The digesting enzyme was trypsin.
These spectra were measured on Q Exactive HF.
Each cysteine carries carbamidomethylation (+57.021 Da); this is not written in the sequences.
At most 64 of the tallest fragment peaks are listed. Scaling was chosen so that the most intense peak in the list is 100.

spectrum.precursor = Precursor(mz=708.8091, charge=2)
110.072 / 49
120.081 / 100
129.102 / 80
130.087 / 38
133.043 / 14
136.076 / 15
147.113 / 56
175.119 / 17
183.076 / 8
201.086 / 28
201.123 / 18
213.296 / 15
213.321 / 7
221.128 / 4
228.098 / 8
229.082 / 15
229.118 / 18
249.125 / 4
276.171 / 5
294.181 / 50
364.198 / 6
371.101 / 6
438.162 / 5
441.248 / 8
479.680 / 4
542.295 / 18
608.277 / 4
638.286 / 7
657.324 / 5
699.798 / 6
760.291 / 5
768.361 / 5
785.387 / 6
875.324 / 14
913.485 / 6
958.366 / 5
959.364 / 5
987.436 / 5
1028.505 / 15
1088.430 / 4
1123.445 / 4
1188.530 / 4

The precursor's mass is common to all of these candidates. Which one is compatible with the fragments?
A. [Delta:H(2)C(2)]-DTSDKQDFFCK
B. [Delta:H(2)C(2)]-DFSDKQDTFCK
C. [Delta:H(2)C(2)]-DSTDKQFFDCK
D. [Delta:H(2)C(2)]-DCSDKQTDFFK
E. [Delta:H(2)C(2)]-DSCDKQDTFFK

E ([Delta:H(2)C(2)]-DSCDKQDTFFK).

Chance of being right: 0.90
Labelled peaks:
imm F 120.081
y1-H2O 129.102
y1-NH3 130.087
imm C(cam) 133.043
y1 147.113
a2 201.086
internal-TF-CO 221.128
b2 229.082
internal-TF 249.125
y2-H2O 276.171
y2 294.181
b3-H2O 371.101
b7²⁺ 438.162
y3 441.248
b8-H2O²⁺ 479.680
y4 542.295
y10²⁺ 638.286
y5 657.324
precursor-H2O²⁺ 699.798
b6 760.291
y6-NH3 768.361
y6 785.387
b7 875.324
y7 913.485
b8-H2O 958.366
b8-H2O+i 959.364
y8 1028.505
b9 1123.445
y9 1188.530